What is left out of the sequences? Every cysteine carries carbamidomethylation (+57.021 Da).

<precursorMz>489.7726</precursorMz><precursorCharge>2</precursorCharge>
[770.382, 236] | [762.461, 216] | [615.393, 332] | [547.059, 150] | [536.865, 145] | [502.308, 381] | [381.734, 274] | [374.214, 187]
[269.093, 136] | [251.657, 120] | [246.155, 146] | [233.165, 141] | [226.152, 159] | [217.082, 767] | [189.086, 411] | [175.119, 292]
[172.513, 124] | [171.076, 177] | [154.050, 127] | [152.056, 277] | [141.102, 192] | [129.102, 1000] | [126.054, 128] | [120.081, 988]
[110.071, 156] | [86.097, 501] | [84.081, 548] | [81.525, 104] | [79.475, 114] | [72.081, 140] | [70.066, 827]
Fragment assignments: 175.119: y1 | 246.155: y2 | 374.214: y3 | 502.308: y4 | 251.657: y4++ | 615.393: y5 | 762.461: y6 | 381.734: y6++ | 217.082: b2 | 189.086: a2 | 84.081: immonium K-NH3 | 86.097: immonium L/I | 120.081: immonium F
Candidate sequences:
1. SEFLKQAR (99%)
Mods: none; Calculated monoisotopic mass: 977.5294 Da; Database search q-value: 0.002; Taxon: Mus musculus; Observed mass: 977.531 Da; Specificity: one end was not made by the enzyme; Order not fixed by the main ion series: S1-E2

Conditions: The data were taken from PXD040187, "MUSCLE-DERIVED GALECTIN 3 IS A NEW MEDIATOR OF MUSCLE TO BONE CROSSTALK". Taxon: Mus musculus. Cell proteins acetone-precipitated, dissolved in urea, trypsin-digested, reduced with DTT, alkylated with IAA, C18 cleanup; C18 Hypersil Gold 90 min gradient; Q Exactive DDA top7, CID with ion-trap fragment spectra; spectral counting. The enzyme used for digestion was trypsin. Which instrument? Q Exactive.